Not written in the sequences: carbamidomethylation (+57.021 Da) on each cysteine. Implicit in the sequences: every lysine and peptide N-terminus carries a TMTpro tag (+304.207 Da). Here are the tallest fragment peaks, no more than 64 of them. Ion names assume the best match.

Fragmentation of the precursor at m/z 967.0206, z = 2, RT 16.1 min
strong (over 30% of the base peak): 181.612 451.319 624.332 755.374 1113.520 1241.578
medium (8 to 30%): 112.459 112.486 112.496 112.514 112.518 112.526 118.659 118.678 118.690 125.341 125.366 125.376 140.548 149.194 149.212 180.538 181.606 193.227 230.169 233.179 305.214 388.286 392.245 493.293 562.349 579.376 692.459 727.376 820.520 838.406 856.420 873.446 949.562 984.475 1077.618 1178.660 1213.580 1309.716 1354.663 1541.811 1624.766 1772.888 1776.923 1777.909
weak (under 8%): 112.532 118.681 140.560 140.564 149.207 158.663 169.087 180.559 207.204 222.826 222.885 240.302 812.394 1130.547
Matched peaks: 451.319 = y1; 1241.578 = b8; 624.332 = b3; 1113.520 = b7; 755.374 = b4; 579.376 = y2; 305.214 = intact tag; 392.245 = b1; 856.420 = b5; 984.475 = b6; 493.293 = b2; 1354.663 = b9; 949.562 = y5; 692.459 = y3; 727.376 = a4; 820.520 = y4; 1309.716 = y8; 838.406 = b5-H2O; 1178.660 = y7; 1213.580 = a8; 1077.618 = y6; 562.349 = y2-NH3
ID: STMMTQEQIQK
Chance of being right: 99%
Other possibilities: -
Modified residues: only the fixed ones
Formula: C69[13C]14H143N17[15N]4O26S2
Precursor mass error: -2.0 ppm
Cleavages seen: 10 of 10
From protein: Unconventional myosin-VI (MYO6, Q9UM54)
Position in protein: 887-897
Neutral mass: 1932.027 Da
Order not fixed by the main ion series: none

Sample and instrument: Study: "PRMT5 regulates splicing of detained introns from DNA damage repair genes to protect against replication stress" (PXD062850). The sample analysed here came from Homo sapiens. Recorded for this sample: material: Merkel cell carcinoma cells. The proteins had been digested by trypsin. The fragmentation method was HCD, and the measurements were made on Orbitrap Eclipse.